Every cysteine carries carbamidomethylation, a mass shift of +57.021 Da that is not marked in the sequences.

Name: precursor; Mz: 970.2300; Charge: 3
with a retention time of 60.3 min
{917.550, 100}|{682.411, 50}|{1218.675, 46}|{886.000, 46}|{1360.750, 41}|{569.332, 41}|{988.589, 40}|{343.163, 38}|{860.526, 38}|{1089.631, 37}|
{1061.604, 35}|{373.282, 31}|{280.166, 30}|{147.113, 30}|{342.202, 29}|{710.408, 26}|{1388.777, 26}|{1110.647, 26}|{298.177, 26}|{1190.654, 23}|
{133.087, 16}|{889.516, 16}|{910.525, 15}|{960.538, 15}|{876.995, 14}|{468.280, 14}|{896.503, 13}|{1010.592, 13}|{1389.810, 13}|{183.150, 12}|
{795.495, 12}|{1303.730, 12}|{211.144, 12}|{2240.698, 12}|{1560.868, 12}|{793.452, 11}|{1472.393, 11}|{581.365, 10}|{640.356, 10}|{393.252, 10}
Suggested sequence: VQDLLLLDVTPLSLGIETAGGVMTVLIK
P(correct): 0.99
Modifications: none
Elemental formula: C132H230N30O40S
Theoretical neutral mass: 2907.6606 Da
Precursor neutral mass: 2907.668 Da
Matched peaks: y1 147.113, int. PL-CO 183.150, int. PL 211.144, int. VTP-H2O 280.166, int. VTP 298.177, int. DLL 342.202, b3 343.163, y3 373.282, y7-H2O++ 393.252, int. PLSLG 468.280, b5 569.332, int. PLSLGI 581.365, b6 682.411, b7 795.495, y8 860.526, b8 910.525, y9 917.550, y10 988.589, y11 1089.631, b10 1110.647, b11-NH3 1190.654, y12 1218.675, y14 1388.777, b13-H2O 1389.810, b15-NH3 1560.868

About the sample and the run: The sample material stems from Homo sapiens. Fragmentation technique: HCD.